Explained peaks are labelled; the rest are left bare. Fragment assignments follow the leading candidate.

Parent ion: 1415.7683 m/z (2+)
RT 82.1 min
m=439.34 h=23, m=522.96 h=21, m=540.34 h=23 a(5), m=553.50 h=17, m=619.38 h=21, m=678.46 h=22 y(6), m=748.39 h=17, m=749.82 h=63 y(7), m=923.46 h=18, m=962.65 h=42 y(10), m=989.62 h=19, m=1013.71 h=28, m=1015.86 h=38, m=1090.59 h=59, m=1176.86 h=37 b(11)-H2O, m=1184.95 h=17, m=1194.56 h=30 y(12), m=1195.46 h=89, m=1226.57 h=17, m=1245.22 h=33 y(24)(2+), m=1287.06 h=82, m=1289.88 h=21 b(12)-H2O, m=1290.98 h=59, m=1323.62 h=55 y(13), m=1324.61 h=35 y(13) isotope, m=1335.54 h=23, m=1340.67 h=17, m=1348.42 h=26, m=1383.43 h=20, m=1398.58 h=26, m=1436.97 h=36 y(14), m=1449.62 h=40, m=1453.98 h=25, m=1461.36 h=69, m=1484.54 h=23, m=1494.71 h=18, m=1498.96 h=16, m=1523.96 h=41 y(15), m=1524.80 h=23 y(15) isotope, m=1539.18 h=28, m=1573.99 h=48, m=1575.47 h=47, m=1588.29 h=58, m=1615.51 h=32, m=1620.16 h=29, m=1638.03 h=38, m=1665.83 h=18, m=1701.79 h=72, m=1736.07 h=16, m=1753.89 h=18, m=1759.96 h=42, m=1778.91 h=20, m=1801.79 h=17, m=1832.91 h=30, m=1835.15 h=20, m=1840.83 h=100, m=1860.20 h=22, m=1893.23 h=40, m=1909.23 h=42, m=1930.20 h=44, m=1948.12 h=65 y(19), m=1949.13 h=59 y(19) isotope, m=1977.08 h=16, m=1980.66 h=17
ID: DLLLLDVTPLTLSIETMGGVATGMITR
Probability correct: 0.90
Modified residues: none | Theoretical neutral mass: 2829.5232 Da | Precursor error: -0.4 ppm | Bond coverage: 9 of 26 | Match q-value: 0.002 | From protein: Chaperone protein DnaK (dnaK, A0A4Q0T1G3) | Protein positions: 382-408 | Residues the ladder does not order: D1-L3, L4-T8, P9-L12, T16-M17, G18-V20, T22-R27

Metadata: The material is from Granulicella sp. Recorded for this sample: strain: WH15; genome: CP042596; material: cells (cytosolic protein extract); time: day 4 of growth; medium: PSYL5 medium. Digested with trypsin. The instrument in this experiment was LTQ Orbitrap Velos; ions were fragmented by CID. MS2 resolution: low (0.5 m/z tolerance).